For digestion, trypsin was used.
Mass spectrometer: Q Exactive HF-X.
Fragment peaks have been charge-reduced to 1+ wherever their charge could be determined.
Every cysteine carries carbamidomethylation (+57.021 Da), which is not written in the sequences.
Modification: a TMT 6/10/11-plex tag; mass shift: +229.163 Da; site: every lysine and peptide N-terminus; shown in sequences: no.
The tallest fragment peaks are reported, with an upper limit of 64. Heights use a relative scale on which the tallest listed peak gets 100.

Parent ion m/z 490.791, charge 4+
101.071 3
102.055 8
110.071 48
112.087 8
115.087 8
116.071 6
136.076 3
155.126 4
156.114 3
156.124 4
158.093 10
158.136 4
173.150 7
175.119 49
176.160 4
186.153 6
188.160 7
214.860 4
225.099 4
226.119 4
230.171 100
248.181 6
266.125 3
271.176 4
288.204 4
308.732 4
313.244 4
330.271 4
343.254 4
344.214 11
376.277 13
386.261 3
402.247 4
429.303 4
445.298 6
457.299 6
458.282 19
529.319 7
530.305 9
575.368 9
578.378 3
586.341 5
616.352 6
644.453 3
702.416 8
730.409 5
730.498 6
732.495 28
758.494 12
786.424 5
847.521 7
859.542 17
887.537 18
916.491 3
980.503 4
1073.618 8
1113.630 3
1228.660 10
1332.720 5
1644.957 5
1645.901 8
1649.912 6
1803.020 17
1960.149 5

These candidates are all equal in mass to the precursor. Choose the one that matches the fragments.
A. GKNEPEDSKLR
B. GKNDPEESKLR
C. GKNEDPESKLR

Best fit: A
Matched b and y ions by option: 10 for A, 6 for B and 8 for C.

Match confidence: high, 99%
Interpreted peaks: [(175.119, "y1"), (288.204, "y2"), (732.495, "y4"), (847.521, "y5"), (1073.618, "y7"), (644.453, "b2"), (758.494, "b3"), (887.537, "b4"), (1113.630, "b6"), (1228.660, "b7"), (158.093, "y1-NH3"), (271.176, "y2-NH3"), (730.498, "a3"), (859.542, "a4"), (1960.149, "precursor"), (786.424, "int. PEDSK"), (102.055, "immonium E"), (112.087, "immonium R-NH3"), (230.171, "intact tag")]